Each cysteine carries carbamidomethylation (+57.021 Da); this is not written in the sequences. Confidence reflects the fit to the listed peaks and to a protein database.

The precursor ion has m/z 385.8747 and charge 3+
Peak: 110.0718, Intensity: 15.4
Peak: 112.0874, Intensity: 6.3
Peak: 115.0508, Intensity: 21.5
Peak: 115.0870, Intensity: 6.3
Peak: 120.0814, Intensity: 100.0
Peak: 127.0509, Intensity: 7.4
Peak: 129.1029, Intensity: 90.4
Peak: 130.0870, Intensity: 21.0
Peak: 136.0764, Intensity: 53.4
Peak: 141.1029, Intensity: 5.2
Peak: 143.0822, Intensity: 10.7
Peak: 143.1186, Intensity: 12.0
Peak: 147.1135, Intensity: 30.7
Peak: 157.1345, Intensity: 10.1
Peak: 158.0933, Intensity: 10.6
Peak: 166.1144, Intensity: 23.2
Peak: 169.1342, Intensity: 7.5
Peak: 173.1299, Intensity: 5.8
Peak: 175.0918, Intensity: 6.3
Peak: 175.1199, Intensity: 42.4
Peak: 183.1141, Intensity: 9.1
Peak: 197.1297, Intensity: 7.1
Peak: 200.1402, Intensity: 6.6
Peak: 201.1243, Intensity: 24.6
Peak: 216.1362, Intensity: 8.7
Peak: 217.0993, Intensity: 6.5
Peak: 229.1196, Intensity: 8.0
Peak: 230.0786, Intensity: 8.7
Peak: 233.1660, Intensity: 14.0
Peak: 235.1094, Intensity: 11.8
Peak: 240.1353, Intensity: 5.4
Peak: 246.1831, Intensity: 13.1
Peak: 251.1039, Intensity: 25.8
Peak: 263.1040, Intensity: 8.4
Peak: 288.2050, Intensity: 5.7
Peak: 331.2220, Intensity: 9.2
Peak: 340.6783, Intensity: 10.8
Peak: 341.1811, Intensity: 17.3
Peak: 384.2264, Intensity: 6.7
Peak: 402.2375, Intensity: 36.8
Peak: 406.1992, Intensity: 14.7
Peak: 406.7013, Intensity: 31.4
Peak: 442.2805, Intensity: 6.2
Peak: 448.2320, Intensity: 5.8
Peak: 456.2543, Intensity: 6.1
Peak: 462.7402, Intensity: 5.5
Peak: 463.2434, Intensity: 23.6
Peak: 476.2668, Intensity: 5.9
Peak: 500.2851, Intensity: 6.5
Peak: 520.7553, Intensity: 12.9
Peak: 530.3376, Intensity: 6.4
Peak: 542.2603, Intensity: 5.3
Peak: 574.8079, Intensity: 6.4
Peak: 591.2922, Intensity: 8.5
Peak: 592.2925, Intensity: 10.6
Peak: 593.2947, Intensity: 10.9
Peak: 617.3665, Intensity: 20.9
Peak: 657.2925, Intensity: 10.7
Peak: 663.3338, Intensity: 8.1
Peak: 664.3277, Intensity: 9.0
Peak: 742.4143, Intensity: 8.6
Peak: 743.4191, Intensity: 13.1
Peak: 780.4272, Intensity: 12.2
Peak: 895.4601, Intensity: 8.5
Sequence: LFDYSKPSAK [near certain, 99%]
Monoisotopic mass: 1154.5972 Da | Mass error: +4.4 ppm | Cleavages seen: 6 of 9 | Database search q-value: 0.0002 | From protein: Cleavage stimulation factor subunit 1 (CSTF1, Q05048) | Observed mass: 1154.602 Da | Residues the ladder does not order: L1-F2, P7-A9
Fragment ions:
120.0814,imm. F
129.1029,y1-H2O
130.0870,y1-NH3
136.0764,imm. Y
147.1135,y1
200.1402,y2-H2O
201.1243,y2-NH3
233.1660,a2
384.2264,y4-H2O
402.2375,y4
448.2320,y8^2
530.3376,y5
617.3665,y6
780.4272,y7
895.4601,y8

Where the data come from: The sample originates from Homo sapiens. Experimental condition: material: integrin adhesion complexes from keratinocytes; time: 72 h culture; extract: DTBP-crosslinked integrin adhesion complex isolation, in-gel trypsin digestion. The digest was prepared with trypsin. Instrument: Q Exactive HF.